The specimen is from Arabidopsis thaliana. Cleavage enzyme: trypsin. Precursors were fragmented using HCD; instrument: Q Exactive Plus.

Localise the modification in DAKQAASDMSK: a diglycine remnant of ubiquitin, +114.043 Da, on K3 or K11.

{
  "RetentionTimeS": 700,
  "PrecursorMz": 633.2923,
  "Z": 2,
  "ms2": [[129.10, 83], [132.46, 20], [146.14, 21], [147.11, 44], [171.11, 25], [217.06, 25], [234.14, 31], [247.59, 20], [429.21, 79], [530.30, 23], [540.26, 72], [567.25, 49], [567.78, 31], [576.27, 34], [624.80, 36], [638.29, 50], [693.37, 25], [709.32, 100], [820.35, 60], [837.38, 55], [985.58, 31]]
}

Fits K3, not K11: b3 at 429.21, y7 at 709.32 and y8 at 837.38. Position of the modification: K3. Written out: DAK[GG]QAASDMSK.

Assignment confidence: 99%
Peak labels: {"y1-H2O": 129.10, "y1": 147.11, "y2": 234.14, "b3": 429.21, "y9²⁺": 540.26, "y5": 567.25, "y6": 638.29, "y7": 709.32, "y8-NH3": 820.35, "y8": 837.38}